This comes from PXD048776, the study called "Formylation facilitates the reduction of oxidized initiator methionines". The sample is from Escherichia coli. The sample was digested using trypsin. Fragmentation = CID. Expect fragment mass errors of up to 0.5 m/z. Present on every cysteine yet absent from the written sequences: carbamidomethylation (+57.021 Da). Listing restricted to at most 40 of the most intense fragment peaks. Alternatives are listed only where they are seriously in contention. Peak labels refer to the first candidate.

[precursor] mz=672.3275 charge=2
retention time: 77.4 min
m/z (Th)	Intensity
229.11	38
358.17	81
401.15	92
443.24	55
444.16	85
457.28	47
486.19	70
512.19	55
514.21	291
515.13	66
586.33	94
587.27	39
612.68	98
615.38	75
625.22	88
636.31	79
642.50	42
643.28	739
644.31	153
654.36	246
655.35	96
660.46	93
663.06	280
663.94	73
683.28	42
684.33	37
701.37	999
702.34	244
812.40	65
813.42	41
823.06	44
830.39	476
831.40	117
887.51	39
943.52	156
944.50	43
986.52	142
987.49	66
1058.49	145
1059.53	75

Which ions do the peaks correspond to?
y3 358.17
y4 457.28
y6 701.37
y7 830.39
y8 943.52
y9 1058.49
b4 401.15
b5 514.21
b6 643.28
b8 887.51
b9 986.52
y6-H2O 683.28
y7-H2O 812.40
b6-H2O 625.22
a5 486.19
a6 615.38
y5-H2O or y10 2+ 586.33
parent-H2O 2+ 663.06
b5 isotope 515.13
b6 isotope 644.31
y6 isotope 702.34
y7-H2O isotope 813.42
y7 isotope 831.40
y8 isotope 944.50
b9 isotope 987.49

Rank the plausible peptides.
GDIDLEPFVTHT
ID confidence: 0.99